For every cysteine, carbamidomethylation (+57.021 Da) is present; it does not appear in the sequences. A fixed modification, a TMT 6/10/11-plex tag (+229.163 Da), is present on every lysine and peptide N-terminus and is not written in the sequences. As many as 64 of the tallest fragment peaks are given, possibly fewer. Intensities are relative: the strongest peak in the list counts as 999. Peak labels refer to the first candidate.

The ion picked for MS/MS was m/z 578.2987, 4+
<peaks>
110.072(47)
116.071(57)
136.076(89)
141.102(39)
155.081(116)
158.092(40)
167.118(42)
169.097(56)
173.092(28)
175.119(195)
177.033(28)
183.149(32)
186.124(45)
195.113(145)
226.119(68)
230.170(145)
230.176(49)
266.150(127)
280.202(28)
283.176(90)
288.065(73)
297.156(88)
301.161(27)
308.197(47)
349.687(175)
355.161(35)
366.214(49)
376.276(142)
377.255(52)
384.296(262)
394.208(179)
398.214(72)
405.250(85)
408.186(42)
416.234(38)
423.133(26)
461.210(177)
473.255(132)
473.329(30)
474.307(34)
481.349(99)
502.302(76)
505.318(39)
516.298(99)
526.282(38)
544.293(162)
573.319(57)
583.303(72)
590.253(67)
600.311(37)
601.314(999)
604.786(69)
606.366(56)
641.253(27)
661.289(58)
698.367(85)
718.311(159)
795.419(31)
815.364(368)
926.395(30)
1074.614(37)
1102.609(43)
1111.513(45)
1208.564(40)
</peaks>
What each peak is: 175.119 = y(1) +R, 461.210 = y(5), 590.253 = y(6) +E, 661.289 = y(7) +A, 718.311 = y(8) +G, 815.364 = y(9) +P, 408.186 = y(9)²⁺, 1111.513 = y(12) +PAQ, 1208.564 = y(13) +P, 604.786 = y(13)²⁺, 416.234 = b(2) +GE, 473.255 = b(3) +G, 544.293 = b(4) +A, 601.314 = b(5) +G, 698.367 = b(6) +P, 795.419 = b(7) +P, 1102.609 = b(10) +PPL, 158.092 = y(1)-NH3, 926.395 = y(10)-NH3, 526.282 = b(4)-H2O, 583.303 = b(5)-H2O, 516.298 = a(4), 573.319 = a(5), 1074.614 = a(10), 141.102 = PA-CO internal, 155.081 = GP internal, 167.118 = PP-CO internal, 169.097 = PA internal, 195.113 = PP internal, 226.119 = QP internal, 266.150 = PPA internal, 297.156 = PAQ internal, 308.197 = PPL internal, 355.161 = PGAE internal, 394.208 = PPAQ internal, 405.250 = PPPL internal, 502.302 = PPPPL internal, 230.170 = intact tag
Plausible peptides:
  GEGAGPPPPLPPAQPGAEGGGDR - 0.99
Modifications: only the fixed ones
Formula: C97[13C]4H157N28[15N]O33
Theoretical neutral mass: 2309.1603 Da
Explained intensity: 72%
Backbone bonds with an ion: 14 of 22
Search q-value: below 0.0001
Precursor neutral mass: 2309.166 Da
Stretches of unproven order: G1-E2, P8-L10, P12-Q14, G19-D22

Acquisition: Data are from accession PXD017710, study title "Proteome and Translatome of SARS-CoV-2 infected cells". The sample was sourced from Homo sapiens. Sample conditions: run type: fraction series; material: cells; fraction: 2. The digesting enzyme was trypsin. Mass spectrometer Q Exactive HF, fragmentation HCD.